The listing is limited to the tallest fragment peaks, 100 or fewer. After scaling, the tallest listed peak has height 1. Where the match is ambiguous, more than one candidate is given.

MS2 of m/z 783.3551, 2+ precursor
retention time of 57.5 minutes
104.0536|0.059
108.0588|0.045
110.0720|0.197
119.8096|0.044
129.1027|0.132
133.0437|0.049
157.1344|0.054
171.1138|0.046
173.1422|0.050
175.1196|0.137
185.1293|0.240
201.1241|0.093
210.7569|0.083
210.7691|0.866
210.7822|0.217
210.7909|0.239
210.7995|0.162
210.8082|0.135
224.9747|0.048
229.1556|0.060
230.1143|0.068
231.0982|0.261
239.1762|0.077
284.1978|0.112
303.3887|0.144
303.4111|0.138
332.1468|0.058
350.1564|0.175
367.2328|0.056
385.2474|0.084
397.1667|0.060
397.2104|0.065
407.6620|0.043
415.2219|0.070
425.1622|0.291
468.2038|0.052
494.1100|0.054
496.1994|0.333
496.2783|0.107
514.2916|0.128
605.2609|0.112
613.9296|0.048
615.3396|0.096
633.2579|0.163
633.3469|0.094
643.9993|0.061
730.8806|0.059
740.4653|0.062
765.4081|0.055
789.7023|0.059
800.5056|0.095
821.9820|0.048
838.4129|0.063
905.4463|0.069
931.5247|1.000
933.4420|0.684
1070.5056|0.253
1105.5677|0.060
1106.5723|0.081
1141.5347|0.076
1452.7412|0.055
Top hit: [Formyl]-VC[Carbamidomethyl]HAHPTC[Carbamidomethyl]SEALR - 35% or other - 65%
Precursor neutral mass: 1564.696 Da
Assigned peaks:
* 933.4420 = y_8
* 496.1994 = b_4
* 425.1622 = b_3
* 1070.5056 = y_9
* 110.0720 = immonium H
* 633.2579 = b_5
* 175.1196 = y_1
* 605.2609 = a_5
* 1141.5347 = y_10
* 397.1667 = a_3
* 468.2038 = a_4
* 133.0437 = immonium C(cam)

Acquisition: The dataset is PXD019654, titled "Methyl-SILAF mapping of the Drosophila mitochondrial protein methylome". Origin (species): Drosophila melanogaster. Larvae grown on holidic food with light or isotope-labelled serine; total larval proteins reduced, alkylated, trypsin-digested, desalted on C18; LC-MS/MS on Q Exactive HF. Proteolysis was carried out with trypsin. Frag. method: HCD.